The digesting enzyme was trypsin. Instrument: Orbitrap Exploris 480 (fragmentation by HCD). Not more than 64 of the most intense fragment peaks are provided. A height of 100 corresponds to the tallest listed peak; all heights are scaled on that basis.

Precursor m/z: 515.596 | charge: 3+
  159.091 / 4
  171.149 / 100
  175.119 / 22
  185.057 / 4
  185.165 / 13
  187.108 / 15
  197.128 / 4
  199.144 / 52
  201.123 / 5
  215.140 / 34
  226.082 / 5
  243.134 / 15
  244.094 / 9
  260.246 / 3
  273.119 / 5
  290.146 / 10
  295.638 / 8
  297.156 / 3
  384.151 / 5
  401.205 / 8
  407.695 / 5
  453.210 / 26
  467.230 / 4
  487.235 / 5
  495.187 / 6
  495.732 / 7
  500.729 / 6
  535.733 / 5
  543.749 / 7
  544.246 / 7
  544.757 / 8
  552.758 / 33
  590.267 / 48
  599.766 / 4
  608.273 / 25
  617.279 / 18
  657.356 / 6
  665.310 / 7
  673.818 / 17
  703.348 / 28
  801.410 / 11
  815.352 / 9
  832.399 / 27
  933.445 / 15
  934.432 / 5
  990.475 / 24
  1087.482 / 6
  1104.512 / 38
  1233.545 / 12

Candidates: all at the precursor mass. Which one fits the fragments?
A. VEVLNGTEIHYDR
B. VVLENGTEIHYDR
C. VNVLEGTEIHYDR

VVLENGTEIHYDR, candidate B. Count of matched b and y ions: 13 for A, 17 for B and 11 for C.

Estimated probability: 99%
Fragment assignments:
a2 171.149
b2 199.144
y4 590.267
y9 1104.512
internal LE-CO 215.140
y9++ 552.758
y5 703.348
y6 832.399
y3 453.210
y10-H2O++ 608.273
y8 990.475
y1 175.119
y10++ 617.279
y11++ 673.818
internal LE 243.134
y7 933.445
y10 1233.545
y2 290.146
internal EN 244.094
y4++ 295.638
internal GTEI 401.205
y11-NH3++ 665.310
y9-NH3++ 544.246
y8++ 495.732
y9-H2O++ 543.749
y9-NH3 1087.482
internal EN-H2O 226.082
y2-NH3 273.119
y6-H2O++ 407.695
y7++ 467.230